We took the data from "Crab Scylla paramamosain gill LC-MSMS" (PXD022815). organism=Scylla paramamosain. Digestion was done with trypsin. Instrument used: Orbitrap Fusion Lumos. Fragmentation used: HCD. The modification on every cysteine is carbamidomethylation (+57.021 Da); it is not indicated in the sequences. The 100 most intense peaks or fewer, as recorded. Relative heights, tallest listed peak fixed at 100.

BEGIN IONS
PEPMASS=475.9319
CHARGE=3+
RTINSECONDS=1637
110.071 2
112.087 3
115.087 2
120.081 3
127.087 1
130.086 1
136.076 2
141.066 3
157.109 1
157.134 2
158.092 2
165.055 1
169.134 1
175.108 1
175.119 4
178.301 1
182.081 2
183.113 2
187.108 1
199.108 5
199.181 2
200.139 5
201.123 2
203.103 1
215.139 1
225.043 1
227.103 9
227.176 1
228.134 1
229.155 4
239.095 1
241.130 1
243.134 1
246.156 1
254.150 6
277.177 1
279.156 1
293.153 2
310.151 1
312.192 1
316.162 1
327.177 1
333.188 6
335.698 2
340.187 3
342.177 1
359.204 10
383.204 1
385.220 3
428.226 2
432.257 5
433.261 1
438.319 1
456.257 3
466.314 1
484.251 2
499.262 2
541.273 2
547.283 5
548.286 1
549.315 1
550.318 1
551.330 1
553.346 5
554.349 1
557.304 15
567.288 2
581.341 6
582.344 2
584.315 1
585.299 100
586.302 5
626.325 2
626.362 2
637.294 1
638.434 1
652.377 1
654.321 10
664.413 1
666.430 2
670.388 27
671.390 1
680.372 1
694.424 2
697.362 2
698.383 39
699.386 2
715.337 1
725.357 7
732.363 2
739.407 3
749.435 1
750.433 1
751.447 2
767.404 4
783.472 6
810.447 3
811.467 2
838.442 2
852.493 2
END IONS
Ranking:
#1 DLRPVLGQDVSAR, probable, 90%
Mods: none
Calculated mass: 1424.7736 Da
Error: +0.2 ppm
Matched intensity: 14%
Cleavages seen: 9 of 12
Source protein: RNA helicase (O3P69_009134, A0AAW0TAG5)
Protein's organism: Scylla paramamosain
Neutral mass: 1424.774 Da
Termini: one end was not made by the enzyme
Ions assigned: {"175.119": "y1", "246.156": "y2", "333.188": "y3", "432.257": "y4", "547.283": "y5", "732.363": "y7", "385.220": "b3", "581.341": "b5", "694.424": "b6", "751.447": "b7", "157.109": "y1-H2O", "158.092": "y1-NH3", "316.162": "y3-NH3", "715.337": "y7-NH3", "201.123": "a2", "553.346": "a5", "666.430": "a6", "112.087": "imm R-NH3", "433.261": "y4 isotope", "548.286": "y5 isotope", "554.349": "a5 isotope", "582.344": "b5 isotope"}